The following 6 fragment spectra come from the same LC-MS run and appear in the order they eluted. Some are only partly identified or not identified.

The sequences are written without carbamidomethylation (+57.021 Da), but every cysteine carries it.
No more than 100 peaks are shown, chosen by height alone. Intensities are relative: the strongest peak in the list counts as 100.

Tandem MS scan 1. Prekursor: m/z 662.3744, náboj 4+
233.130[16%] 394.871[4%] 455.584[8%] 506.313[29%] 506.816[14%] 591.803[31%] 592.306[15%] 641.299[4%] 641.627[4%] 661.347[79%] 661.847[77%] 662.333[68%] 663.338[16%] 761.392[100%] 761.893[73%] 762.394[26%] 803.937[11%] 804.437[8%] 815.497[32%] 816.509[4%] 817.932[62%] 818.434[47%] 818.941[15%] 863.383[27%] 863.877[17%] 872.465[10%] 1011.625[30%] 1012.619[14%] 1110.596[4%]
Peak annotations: 815.50 y7; 1011.63 y9 +PV; 506.31 y9++; 591.80 b10++; 394.87 b10+++; 761.39 b13++ +PIE; 817.93 b14++ +L; 506.82 y9++ 13C; 592.31 b10++ 13C; 761.89 b13++ 13C; 762.39 b13++ 13C2; 818.43 b14++ 13C; 818.94 b14++ 13C2
ID: RGKDESRPQQPIELPVTNNLILK selected as M+1 (tentative, 60%)

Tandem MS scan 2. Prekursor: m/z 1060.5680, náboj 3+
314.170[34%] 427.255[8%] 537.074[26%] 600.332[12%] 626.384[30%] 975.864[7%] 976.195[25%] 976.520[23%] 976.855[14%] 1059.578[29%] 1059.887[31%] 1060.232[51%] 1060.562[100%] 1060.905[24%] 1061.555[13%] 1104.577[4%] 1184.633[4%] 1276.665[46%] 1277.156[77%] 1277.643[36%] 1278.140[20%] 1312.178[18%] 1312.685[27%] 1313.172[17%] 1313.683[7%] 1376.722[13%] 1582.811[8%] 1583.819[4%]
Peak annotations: 600.33 y6; 1276.67 y24++; 1312.18 y25++ +A; 314.17 b3 +AIE; 427.26 b4 +I; 626.38 b6 +KA; 1277.16 y24++ 13C; 1312.69 y25++ 13C
ID: AIEIKAPTFPESVADGTVATWHKKPGEAVK selected as M+2 (tentative, 60%)

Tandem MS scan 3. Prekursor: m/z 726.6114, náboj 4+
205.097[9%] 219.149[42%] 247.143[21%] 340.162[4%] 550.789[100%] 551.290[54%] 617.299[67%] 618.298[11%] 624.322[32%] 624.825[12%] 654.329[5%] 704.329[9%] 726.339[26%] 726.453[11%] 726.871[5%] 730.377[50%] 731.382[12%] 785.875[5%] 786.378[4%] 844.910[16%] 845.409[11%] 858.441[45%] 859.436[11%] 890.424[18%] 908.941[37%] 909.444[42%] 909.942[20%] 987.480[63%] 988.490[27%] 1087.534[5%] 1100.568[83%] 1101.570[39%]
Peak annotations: 617.30 y5; 730.38 y6 +L; 858.44 y7 +Q; 987.48 y8 +E; 247.14 b2 +VF; 844.91 b16++; 908.94 b17++ +Q; 219.15 a2; 340.16 PNQ internal; 618.30 y5 13C; 731.38 y6 13C; 845.41 b16++ 13C; 909.44 b17++ 13C; 909.94 b17++ 13C2; 988.49 y8 13C
ID: VFASEIMHGAPHLSPNQVEQLNEQAR selected as M+1 (fairly confident, 90%)
Monoisotopic mass: 2901.4192 Da | Bonds covered: 7 of 25 | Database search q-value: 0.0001 | Residues the ladder does not order: V1-F2, A3-N16, N22-R26

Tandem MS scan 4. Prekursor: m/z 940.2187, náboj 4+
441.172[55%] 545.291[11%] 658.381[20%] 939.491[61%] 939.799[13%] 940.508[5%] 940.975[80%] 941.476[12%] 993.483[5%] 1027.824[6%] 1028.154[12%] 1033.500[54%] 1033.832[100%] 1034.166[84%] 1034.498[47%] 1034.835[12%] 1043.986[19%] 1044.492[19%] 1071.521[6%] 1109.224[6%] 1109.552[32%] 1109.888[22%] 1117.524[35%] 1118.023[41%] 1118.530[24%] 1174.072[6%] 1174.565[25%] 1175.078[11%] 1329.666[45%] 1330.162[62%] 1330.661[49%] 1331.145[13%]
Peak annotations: 993.48 y17++; 1043.99 y18++ +T; 1117.52 y19++ +F; 1174.07 y20++ +L; 1329.67 y23++ +PTL; 1033.50 y27+++; 545.29 b6; 658.38 b7 +I; 1331.15 b25++; 441.17 PNND internal; 1033.83 y27+++ 13C; 1034.17 y27+++ 13C2; 1034.50 y27+++ 13C3; 1044.49 y18++ 13C; 1118.02 y19++ 13C; 1118.53 y19++ 13C2; 1174.57 y20++ 13C; 1330.16 y23++ 13C; 1330.66 y23++ 13C2
ID: VASSSLIPNNDPTLLFTNAGMNQFKDCFLGAEKR selected as M+2 (tentative, 55%)

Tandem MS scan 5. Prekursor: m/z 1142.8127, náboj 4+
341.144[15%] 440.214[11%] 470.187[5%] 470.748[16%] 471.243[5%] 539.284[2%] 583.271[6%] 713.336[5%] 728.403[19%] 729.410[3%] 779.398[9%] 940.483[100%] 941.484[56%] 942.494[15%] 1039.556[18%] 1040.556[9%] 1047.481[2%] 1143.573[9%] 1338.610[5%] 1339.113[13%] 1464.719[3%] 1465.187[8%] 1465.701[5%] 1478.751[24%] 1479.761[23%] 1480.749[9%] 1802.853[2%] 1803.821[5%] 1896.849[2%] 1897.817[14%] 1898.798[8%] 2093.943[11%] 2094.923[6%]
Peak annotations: 1464.72 y14; 779.40 b6
ID: QM[+15.9949]KVYLTFTRSSYGVLRPFSSDPYYVAVTPDESFALDATK selected as M+2 (tentative, 45%) or Q[+0.9840]M[+15.9949]KVYLTFTRSSYGVLRPFSSDPYYVAVTPDESFALDATK selected as M+1 (doubtful, 10%)
Either deamidation, or the instrument picked a heavier isotope.

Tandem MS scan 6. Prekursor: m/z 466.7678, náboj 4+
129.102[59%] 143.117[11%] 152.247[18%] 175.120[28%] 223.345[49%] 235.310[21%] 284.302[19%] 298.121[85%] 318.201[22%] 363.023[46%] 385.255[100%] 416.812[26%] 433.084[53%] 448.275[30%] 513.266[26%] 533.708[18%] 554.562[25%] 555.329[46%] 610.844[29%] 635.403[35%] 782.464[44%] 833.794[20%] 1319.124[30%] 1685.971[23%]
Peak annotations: 175.12 y1 +R; 385.26 y3 +PL; 635.40 y5 +HL; 318.20 y5++; 782.46 y6 +F; 448.28 y7++ +L; 555.33 y9++ +DV; 513.27 b5; 610.84 y10-NH3++; 129.10 a2
ID: VGLENLQDVLFHLPLR selected as M+1 (leaning, 65%) or VGLENIQDVLFHLPLR selected as M+1 (doubtful, 25%)
The sequence fits with Ile and with Leu.

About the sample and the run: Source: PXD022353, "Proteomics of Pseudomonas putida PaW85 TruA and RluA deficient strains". In terms of species, the sample is from Pseudomonas putida KT2440. Experimental condition: strain: PaW85 (KT2440 isogenic); material: whole cells; genotype: rluA deletion; medium: M9 glucose + casamino acids; time: mid-log phase. Proteolysis was carried out with trypsin. The instrument in this experiment was LTQ Orbitrap XL.